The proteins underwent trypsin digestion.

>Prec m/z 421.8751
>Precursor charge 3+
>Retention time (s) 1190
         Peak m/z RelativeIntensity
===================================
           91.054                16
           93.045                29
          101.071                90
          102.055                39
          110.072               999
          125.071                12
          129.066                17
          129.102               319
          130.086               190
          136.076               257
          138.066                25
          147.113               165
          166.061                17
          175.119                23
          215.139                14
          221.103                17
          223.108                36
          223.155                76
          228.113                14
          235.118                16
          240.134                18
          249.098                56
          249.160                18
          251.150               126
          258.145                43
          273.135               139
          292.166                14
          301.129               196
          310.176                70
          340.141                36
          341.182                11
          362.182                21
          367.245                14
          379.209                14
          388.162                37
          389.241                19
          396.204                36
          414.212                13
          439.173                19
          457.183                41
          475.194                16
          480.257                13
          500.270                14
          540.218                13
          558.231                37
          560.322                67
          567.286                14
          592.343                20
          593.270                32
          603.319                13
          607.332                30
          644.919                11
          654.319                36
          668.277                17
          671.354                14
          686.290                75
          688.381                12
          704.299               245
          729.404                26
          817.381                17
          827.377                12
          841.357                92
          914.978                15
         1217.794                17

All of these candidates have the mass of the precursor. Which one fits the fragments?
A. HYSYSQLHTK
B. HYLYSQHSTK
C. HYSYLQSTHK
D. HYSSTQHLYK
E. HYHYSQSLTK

Chosen: D (HYSSTQHLYK).

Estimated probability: 99%
Ions assigned: 147.113: y1; 310.176: y2; 560.322: y4; 688.381: y5; 301.129: b2; 388.162: b3; 475.194: b4; 704.299: b6; 841.357: b7; 129.102: y1-H2O; 130.086: y1-NH3; 292.166: y2-H2O; 671.354: y5-NH3; 457.183: b4-H2O; 558.231: b5-H2O; 686.290: b6-H2O; 273.135: a2; 223.155: int(HL-CO); 251.150: int(HL); 379.209: int(QHL); 414.212: int(HLY); 480.257: int(TQHL); 101.071: imm. Q; 110.072: imm. H; 136.076: imm. Y